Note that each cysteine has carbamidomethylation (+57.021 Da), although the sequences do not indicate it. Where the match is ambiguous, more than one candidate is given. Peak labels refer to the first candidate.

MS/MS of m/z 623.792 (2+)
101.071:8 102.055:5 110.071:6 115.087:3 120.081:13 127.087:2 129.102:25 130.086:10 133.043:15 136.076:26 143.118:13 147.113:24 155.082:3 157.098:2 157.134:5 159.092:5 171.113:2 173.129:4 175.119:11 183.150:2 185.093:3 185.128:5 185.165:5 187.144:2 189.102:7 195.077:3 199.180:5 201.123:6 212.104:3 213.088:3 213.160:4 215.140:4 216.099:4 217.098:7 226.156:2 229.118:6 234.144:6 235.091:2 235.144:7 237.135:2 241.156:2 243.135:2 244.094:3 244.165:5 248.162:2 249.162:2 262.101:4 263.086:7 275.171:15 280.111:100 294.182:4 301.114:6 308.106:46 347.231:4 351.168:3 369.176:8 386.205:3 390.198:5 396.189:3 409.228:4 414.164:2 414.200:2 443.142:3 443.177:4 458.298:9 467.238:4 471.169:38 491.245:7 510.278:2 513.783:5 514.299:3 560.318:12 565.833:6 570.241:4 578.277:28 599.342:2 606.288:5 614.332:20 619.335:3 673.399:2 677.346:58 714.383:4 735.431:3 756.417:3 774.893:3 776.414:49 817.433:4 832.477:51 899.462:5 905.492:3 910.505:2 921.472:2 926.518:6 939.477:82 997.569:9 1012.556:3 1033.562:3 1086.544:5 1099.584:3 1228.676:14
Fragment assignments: y1 +K at 147.113 | y3 +GA at 275.171 | y4 +D at 390.198 | y5 +T at 491.245 | y6 +S at 578.277 | y7 +V at 677.346 | y8 +V at 776.414 | y9 +Y at 939.477 | y10 +F at 1086.544 | b2 +CF at 308.106 | b3 +Y at 471.169 | b4 +V at 570.241 | y1-H2O at 129.102 | y1-NH3 at 130.086 | y2-NH3 at 201.123 | y9-H2O at 921.472 | a1 at 133.043 | a2 at 280.111 | a3 at 443.177 | DGA internal at 244.094 | imm F at 120.081 | imm Y at 136.076
Candidate sequences:
1. CFYVVSTDGAK (prob. 99%)
Monoisotopic mass: 1245.5700 Da; Intensity explained: 58%; Backbone bonds with an ion: 9 of 10; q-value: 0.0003; Observed mass: 1245.569 Da; Order not shown by the fragments: G9-A10

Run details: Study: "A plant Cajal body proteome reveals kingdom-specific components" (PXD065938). The specimen is from Nicotiana benthamiana. Sample details: material: leaf nuclear fractions and isolated Cajal bodies; extract: fluorescence-activated sorted nuclei and particles, crosslink reversed; method: label-free, Orbitrap Exploris 480, top20 HCD; pooled peak list. Protein digestion was performed with trypsin. Where isotope peaks gave a fragment's charge, it was converted to its singly charged m/z.